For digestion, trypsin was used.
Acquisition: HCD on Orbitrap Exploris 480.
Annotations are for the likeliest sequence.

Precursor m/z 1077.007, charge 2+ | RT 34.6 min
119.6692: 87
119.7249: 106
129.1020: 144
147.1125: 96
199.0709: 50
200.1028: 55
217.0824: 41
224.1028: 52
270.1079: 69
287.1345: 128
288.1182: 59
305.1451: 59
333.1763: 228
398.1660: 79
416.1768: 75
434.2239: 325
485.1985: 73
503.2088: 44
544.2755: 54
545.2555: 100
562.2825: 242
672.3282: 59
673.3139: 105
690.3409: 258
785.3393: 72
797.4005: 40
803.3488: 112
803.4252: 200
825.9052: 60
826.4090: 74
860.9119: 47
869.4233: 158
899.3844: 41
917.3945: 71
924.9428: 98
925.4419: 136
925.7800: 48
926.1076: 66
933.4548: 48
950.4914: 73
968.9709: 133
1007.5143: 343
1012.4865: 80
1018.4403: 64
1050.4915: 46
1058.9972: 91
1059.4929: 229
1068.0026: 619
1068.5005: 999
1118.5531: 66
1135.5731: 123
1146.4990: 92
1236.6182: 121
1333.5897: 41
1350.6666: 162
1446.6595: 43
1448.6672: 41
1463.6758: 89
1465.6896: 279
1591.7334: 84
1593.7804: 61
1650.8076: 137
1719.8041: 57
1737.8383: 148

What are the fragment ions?
129.1020	y1-18
147.1125	y1
199.0709	b2-18
200.1028	internal-AQ
217.0824	b2
270.1079	b3-18
287.1345	internal-SAQ
288.1182	b3
333.1763	y3
398.1660	b4-18
416.1768	b4
434.2239	y4
485.1985	b5-18
503.2088	b5
544.2755	y5-18
545.2555	y5-17
562.2825	y5
672.3282	y6-18
673.3139	y6-17
690.3409	y6
785.3393	b8-18
797.4005	y14(2+)
803.3488	b8
803.4252	y7
825.9052	y15(2+)
826.4090	y15(2+) M+1
860.9119	y16-17(2+)
869.4233	y16(2+)
899.3844	b9-18
917.3945	b9
924.9428	y17-17(2+)
925.4419	y17-17(2+) M+1
933.4548	y17(2+)
950.4914	y8
968.9709	y18(2+)
1007.5143	y9
1012.4865	y19(2+)
1018.4403	b10
1068.0026	p-18(2+)
1068.5005	p-17(2+)
1118.5531	y10-17
1135.5731	y10
1146.4990	b11
1236.6182	y11
1350.6666	y12
1446.6595	b14-17
1448.6672	y13-17
1463.6758	b14
1465.6896	y13
1591.7334	b15
1593.7804	y14
1650.8076	y15
1719.8041	b16
1737.8383	y16

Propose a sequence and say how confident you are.
ESAQSGKDNTQGFLQQTGEK [99%]